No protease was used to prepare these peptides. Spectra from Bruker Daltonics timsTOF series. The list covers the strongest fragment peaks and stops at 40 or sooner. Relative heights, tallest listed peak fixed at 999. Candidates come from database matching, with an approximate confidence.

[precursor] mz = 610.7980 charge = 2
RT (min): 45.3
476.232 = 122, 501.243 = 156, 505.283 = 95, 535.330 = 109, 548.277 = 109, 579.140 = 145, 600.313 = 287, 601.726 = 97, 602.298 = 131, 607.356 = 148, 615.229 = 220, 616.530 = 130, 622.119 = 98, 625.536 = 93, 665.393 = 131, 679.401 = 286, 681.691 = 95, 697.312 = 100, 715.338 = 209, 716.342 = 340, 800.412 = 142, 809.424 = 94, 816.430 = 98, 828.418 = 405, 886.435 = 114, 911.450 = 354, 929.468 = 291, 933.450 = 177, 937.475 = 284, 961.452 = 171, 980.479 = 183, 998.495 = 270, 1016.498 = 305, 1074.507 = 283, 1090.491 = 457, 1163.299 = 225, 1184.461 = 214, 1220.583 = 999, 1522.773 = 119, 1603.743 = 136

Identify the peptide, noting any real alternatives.
YSLHVDITSW
Posterior probability: 99%

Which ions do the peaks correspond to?
501.243 b4; 600.313 b5 +V; 715.338 b6 +D; 828.418 b7 +I; 929.468 b8 +T; 1016.498 b9 +S; 911.450 b8-H2O; 998.495 b9-H2O; 1220.583 precursor

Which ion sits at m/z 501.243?
That's b4 at m/z 501.243, in other words the first 4 residues (YSLH), charge 1+.

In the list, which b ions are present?
b4, b5, b6, b7, b8 and b9.